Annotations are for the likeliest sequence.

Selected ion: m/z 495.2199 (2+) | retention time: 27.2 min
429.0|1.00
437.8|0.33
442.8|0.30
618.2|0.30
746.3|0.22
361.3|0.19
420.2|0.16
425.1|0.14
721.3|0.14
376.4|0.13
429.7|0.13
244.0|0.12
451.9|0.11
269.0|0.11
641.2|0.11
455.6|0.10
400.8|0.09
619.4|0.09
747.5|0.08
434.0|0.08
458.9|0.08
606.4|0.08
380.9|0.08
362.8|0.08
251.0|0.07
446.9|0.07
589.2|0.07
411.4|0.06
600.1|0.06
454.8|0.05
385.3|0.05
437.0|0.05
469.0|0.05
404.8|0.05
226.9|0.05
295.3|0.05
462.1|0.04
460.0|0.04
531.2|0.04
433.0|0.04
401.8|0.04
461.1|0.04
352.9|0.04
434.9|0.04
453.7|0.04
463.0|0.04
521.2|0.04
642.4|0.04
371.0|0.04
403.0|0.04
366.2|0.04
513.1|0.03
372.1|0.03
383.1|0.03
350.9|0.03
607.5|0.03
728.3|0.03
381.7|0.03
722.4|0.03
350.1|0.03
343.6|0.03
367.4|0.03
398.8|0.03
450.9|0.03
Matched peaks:
* 226.9 = b2-NH3
* 244.0 = b2
* 269.0 = y2
* 361.3 = b6++
* 429.0 = y7-H2O++
* 437.8 = y7++
* 442.8 = b7++
* 521.2 = y4
* 589.2 = b5-NH3
* 606.4 = b5
* 607.5 = b5 isotope
* 618.2 = y5
* 619.4 = y5 isotope
* 721.3 = b6
* 722.4 = b6 isotope
* 728.3 = y6-H2O
* 746.3 = y6
Proposed peptide: DQKPHDYS 0.99
Molecular formula: C42H60N12O16; Intensity explained: 53%; Backbone bonds with an ion: 7 of 7; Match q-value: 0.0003; Observed mass: 988.425 Da; Residues the ladder does not order: none

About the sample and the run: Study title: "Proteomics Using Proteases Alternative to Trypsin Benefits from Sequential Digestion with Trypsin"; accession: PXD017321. The sample was prepared from Schizosaccharomyces pombe OY26. Sample details: strain: oy26; material: whole cell lysate; extract: in-gel digest with AspN. The peptides result from digestion with Asp-N. Instrument: LTQ Orbitrap Elite, CID. Fragments were measured at unit resolution, so match them within 0.5 m/z.